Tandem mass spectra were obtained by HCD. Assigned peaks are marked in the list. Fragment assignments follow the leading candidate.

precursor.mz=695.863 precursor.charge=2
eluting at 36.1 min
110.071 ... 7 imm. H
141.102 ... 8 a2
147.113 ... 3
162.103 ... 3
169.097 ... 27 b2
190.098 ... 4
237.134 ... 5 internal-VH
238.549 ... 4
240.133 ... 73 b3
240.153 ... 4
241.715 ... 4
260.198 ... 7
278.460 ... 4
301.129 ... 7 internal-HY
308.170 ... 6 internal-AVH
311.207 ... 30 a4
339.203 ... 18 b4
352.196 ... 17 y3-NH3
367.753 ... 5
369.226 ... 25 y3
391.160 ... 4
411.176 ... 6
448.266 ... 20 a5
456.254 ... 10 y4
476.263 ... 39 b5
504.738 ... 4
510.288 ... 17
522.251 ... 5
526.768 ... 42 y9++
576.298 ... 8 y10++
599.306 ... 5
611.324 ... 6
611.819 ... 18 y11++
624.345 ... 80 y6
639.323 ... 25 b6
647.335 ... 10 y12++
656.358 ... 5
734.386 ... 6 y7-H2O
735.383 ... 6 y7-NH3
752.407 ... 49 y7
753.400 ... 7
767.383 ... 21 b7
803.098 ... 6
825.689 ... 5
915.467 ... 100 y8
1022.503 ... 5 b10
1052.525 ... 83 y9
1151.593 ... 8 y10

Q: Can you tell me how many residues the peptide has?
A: 13 residues.

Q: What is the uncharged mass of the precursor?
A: A neutral mass of 1389.711 Da follows from (m/z − 1.00728) × 2.

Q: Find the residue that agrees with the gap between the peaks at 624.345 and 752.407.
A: Here the gap is 128.062, a match for glutamine (Q) with its residue mass of 128.059.

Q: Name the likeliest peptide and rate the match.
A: {"PAAVHYQPASPPR": "99%"}

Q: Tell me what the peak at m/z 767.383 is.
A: The peak at m/z 767.383 is assigned to b7, which represents the first 7 residues (PAAVHYQ), charge 1+.

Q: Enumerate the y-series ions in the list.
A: y3, y4, y6, y7, y8, y9, y10, y11 and y12.